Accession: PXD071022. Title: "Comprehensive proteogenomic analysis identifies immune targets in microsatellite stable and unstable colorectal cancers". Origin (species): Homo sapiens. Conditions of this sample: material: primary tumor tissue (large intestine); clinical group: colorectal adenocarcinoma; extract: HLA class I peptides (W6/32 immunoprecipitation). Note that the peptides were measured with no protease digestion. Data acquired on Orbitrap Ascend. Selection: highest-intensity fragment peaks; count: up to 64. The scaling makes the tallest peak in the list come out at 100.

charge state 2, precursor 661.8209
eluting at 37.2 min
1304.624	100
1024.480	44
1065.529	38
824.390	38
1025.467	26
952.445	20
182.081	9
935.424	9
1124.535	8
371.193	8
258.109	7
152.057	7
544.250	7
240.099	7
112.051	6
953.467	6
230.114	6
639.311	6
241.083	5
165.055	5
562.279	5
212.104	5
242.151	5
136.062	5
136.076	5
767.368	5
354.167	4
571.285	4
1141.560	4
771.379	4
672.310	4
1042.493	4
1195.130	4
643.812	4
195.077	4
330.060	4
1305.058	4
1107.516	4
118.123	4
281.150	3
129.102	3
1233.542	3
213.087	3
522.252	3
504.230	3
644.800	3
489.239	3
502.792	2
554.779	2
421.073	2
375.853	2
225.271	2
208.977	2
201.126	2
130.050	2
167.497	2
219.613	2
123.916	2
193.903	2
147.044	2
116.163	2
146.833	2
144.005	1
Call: QELQGQRSDVY (prob. 0.99)
Modified residues: none
Chemical formula: C55H87N17O21
Calculated mass: 1321.6262 Da
Intensity explained: 54%
Bonds covered: 7 of 10
Organism: Homo sapiens
Neutral mass: 1321.627 Da
Order not fixed by the main ion series: Q1-E2, R7-D9
Peak labels: 136.076 Imm-Y | 182.081 y1 | 230.114 a2 | 240.099 b2-H2O | 241.083 b2-NH3 | 242.151 int LQ | 258.109 b2 | 281.150 y2 | 354.167 b3-NH3 | 371.193 b3 | 562.279 b10-H2O²⁺ | 571.285 b10²⁺ | 639.311 y5 | 767.368 y6 | 824.390 y7 | 935.424 y8-NH3 | 952.445 y8 | 1024.480 b9-H2O | 1025.467 b9-NH3 | 1042.493 b9 | 1065.529 y9 | 1124.535 b10-NH3 | 1141.560 b10